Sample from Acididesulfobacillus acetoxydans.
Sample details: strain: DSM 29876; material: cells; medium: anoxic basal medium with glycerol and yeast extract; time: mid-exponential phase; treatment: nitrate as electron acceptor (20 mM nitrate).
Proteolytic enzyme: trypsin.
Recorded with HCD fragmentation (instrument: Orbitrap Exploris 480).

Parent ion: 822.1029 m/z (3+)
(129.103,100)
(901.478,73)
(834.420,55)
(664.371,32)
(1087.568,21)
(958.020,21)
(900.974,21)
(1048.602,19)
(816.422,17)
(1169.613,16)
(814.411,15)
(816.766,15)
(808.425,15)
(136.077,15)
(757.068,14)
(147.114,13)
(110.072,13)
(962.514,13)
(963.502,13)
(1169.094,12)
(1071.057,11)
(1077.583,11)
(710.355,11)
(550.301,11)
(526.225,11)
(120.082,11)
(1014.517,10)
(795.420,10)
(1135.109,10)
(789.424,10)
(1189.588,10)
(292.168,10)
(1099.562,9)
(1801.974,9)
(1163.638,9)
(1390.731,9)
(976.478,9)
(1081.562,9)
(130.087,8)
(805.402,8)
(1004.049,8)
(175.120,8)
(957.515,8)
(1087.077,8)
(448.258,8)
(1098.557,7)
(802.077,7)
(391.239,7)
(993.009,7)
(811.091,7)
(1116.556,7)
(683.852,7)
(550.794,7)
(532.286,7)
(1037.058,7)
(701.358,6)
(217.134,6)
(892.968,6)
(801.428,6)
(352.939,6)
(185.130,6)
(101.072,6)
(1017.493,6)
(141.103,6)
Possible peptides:
1. KYTSALPNQADLSLKPMGTGPFK: 99%
Modifications: none; Monoisotopic mass: 2463.2832 Da; Mass error: +1.5 ppm; From protein: Heme-binding protein A (DEACI_0294, A0A8S0W1P5); Taxon: Acididesulfobacillus acetoxydans; Precursor neutral mass: 2463.287 Da
Interpreted peaks: 101.072 = imm Q; 120.082 = imm F; 129.103 = y1-18; 130.087 = y1-17; 136.077 = imm Y; 147.114 = y1; 292.168 = b2; 391.239 = y3; 448.258 = y4; 526.225 = internal PNQAD; 532.286 = y5-17; 664.371 = b6; 795.420 = y15^2; 816.422 = prec-17^3; 834.420 = y8; 900.974 = y17^2; 957.515 = y18^2; 962.514 = y9; 1087.077 = y21^2; 1189.588 = b11; 1390.731 = y13